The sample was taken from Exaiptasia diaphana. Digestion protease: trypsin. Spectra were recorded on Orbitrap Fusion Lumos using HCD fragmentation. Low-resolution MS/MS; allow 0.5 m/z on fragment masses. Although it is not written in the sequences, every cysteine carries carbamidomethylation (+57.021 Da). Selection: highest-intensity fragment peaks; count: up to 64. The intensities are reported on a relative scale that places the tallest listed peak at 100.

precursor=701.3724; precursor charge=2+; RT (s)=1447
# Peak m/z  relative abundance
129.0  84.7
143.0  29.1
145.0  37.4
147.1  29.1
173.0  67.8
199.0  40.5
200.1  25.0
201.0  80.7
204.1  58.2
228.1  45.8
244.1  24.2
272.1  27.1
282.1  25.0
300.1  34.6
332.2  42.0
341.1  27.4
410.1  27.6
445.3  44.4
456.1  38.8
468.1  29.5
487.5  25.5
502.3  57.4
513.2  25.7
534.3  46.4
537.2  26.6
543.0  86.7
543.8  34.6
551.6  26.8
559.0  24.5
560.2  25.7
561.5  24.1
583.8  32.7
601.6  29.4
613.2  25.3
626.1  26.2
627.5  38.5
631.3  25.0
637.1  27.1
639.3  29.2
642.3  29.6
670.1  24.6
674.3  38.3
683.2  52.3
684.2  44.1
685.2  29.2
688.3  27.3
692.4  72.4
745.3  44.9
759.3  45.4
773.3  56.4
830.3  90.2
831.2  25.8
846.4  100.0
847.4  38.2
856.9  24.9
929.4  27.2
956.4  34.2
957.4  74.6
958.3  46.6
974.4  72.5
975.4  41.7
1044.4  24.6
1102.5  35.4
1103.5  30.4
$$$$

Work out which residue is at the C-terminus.
Lysine (K).

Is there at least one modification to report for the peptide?
No modification to report.

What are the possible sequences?
EAVQQTANDLKGK (high, 99%)

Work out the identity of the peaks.
* 846.4 = y8
* 129.0 = y1-H2O
* 201.0 = b2
* 957.4 = b9
* 974.4 = y9
* 692.4 = precursor-H2O²⁺
* 173.0 = a2
* 204.1 = y2
* 958.3 = b9+i
* 745.3 = y7
* 445.3 = y4
* 332.2 = y3
* 975.4 = y9+i
* 674.3 = y6
* 847.4 = y8+i
* 1102.5 = y10
* 300.1 = b3
* 1103.5 = y10+i
* 601.6 = y11²⁺
* 639.3 = b6-H2O
* 147.1 = y1
* 410.1 = b4-H2O
* 929.4 = a9
* 272.1 = a3
* 637.1 = y12²⁺
* 560.2 = y5
* 282.1 = b3-H2O

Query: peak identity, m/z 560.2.
The identity of the m/z 560.2 peak is y5: the last 5 residues (DLKGK), charge 1+.

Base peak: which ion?
m/z 846.4 is y8: the last 8 residues (TANDLKGK), charge 1+.